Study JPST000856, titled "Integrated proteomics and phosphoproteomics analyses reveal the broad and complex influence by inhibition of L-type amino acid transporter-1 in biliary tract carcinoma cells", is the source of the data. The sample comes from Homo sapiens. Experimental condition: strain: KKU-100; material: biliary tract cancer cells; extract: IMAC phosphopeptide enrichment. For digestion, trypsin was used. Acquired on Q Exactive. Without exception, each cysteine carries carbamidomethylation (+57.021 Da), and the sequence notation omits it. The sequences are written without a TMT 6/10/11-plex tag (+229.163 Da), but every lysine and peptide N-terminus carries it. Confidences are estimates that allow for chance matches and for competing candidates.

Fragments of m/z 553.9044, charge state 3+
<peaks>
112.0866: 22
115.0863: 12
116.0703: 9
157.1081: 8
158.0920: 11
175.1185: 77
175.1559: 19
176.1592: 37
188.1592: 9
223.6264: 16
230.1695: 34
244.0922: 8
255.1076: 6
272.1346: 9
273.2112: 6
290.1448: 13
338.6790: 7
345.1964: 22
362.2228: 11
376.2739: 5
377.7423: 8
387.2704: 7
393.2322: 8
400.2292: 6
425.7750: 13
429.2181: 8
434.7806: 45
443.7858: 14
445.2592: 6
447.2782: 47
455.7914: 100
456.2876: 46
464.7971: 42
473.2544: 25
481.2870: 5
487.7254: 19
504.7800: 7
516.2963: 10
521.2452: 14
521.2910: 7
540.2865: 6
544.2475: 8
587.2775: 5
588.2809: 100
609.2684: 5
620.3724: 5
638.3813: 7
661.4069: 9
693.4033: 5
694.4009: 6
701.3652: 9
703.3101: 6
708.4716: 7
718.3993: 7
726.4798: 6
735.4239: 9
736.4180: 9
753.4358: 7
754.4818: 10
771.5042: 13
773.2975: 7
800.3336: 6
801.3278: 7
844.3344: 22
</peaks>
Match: DQDLAS[Phospho]CDRDR, 99%
Mods: phosphorylation on S6; Explained intensity: 38%; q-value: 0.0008; Protein's organism: Homo sapiens
Explained peaks:
ion	m/z
y1	175.1185
y2	290.1448
y3 2+	223.6264
b1	345.1964
b2	473.2544
b3	588.2809
b4	701.3652
y1-H2O	157.1081
y1-NH3	158.0920
y2-H2O	272.1346
y3-NH3	429.2181
y4-NH3	544.2475
y8-H3PO4 2+	487.7254
y10-H3PO4 2+	609.2684
a2	445.2592
parent-H3PO4 3+	521.2452
imm(R-NH3)	112.0866
tag ion	230.1695